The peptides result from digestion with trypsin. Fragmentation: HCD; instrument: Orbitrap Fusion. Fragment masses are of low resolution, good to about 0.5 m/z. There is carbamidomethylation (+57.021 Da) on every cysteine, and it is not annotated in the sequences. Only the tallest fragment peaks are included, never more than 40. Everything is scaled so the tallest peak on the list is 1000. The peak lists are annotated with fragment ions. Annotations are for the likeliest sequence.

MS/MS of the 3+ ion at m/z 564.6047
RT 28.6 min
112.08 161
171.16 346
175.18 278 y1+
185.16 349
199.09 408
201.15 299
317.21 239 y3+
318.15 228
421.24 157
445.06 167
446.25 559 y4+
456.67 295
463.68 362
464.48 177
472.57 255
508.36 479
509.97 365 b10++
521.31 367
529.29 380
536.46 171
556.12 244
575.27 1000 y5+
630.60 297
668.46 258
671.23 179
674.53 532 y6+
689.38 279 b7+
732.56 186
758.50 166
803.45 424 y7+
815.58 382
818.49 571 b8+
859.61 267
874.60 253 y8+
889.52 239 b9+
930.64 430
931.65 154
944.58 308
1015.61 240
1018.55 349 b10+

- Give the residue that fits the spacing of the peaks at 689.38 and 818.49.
  Measured gap 129.11 versus residue mass 129.04: a match to glutamate (E).

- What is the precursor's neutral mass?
  It is 1690.792 Da, since (m/z − 1.00728) × 3 gives that value.

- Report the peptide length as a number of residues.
  It contains 16 residues.

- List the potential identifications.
  #1 YGRPGASEAEVEEAAR - near certain

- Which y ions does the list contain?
  y1, y3, y4, y5, y6, y7 and y8.

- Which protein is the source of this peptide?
  Putative ABC transporter related, fused ATPase and transmembrane permease domains (TK0001_3513, A0A2N9ARY5), residues 459 to 474 (shared; other genes: 1).

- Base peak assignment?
  At m/z 575.27: y5+, corresponding to the last 5 residues (EEAAR), charge 1+.

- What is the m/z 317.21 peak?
  m/z: 317.21 | Ion: y3+ | Description: the last 3 residues (AAR), charge 1+